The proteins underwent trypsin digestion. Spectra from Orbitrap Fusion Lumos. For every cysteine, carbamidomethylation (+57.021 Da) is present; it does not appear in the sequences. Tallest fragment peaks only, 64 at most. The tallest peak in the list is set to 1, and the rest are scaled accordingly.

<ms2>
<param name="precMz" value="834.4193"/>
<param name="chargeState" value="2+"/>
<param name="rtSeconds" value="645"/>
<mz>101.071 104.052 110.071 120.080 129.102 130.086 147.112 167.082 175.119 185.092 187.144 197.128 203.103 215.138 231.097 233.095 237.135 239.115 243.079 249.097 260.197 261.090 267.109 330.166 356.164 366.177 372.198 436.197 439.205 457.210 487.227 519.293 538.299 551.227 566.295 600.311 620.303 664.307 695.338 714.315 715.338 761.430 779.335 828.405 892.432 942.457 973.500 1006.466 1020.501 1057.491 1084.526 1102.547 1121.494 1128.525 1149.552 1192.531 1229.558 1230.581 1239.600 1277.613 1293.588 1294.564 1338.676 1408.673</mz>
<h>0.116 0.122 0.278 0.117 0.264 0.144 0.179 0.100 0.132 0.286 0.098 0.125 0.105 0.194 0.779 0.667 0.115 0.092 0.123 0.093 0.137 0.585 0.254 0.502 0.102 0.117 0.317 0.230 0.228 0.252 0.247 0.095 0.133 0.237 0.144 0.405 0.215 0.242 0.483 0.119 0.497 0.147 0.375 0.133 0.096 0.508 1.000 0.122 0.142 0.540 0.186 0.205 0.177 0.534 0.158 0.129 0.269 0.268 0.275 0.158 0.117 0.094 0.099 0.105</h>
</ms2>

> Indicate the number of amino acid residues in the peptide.
Length: 14 residues.

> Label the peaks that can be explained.
y8 973.500, b2 231.097, b3 330.166, b6 695.338, H immonium 110.071, y10 1239.600, y1-H2O 129.102, y10++ 620.303, y9 1102.547, y9-H2O 1084.526, y1 147.112, b11 1277.613, b10 1149.552, y6 761.430, y1-NH3 130.086, b5 566.295, b9 1020.501, y2 260.197, a5 538.299, M immonium 104.052, PDIEQM internal 714.315, VHE internal 366.177, Q immonium 101.071, a2 203.103, y11 1338.676, y4 519.293

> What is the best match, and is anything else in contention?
{"TEVVHEPDIEQMLK": "98%"}
Likely also present: EMLTADNLDIDNM[Oxidation]R (2+, m/z 833.87): y1 175.119, b2 261.090, y3 436.197, y4 551.227, y5 664.307, y6 779.335, y8 1006.466, y9 1121.494, y10 1192.531